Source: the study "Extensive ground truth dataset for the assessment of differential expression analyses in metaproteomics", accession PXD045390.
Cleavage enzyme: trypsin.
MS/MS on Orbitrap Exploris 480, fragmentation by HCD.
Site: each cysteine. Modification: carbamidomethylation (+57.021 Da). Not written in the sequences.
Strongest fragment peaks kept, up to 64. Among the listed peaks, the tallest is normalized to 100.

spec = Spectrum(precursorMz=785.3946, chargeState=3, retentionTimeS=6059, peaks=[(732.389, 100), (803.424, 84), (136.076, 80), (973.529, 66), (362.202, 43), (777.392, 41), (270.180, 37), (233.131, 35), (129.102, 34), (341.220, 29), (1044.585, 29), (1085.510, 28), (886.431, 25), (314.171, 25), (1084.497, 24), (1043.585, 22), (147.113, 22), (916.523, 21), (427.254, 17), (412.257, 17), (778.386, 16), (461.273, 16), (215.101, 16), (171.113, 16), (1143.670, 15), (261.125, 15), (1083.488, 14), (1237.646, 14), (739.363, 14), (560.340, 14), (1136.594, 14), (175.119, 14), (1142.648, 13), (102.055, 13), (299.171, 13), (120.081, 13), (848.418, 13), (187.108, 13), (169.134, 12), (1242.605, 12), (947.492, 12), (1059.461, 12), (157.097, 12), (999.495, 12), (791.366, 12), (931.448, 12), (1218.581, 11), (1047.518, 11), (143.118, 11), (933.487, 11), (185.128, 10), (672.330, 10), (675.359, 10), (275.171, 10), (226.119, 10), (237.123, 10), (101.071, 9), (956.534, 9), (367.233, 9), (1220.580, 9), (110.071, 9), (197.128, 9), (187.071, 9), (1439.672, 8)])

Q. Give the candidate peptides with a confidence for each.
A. GVIAAGNSNFGETYGLAGDVVSQK (prob. 99%)

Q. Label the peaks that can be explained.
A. 101.071 (Q immonium), 102.055 (E immonium), 120.081 (F immonium), 129.102 (a2), 136.076 (Y immonium), 143.118 (internal-GL-28), 147.113 (y1), 157.097 (b2), 171.113 (internal-GL), 185.128 (internal-IA), 187.071 (internal-GE), 187.108 (internal-VS), 270.180 (b3), 275.171 (y2), 299.171 (internal-GLAG), 341.220 (b4), 362.202 (y3), 412.257 (b5), 461.273 (y4), 560.340 (y5), 675.359 (y6), 732.389 (y7), 777.392 (y15-17(2+)), 803.424 (y8), 886.431 (y17(2+)), 916.523 (y9), 931.448 (b10), 973.529 (y10), 1136.594 (y11), 1218.581 (b13), 1237.646 (y12)
Looks chimeric with: VDVLVSNAGIQIVNK, 2+, precursor 784.95. Ions: 215.101 (b2), 314.171 (b3), 427.254 (b4), 1043.585 (y10), 1142.648 (y11)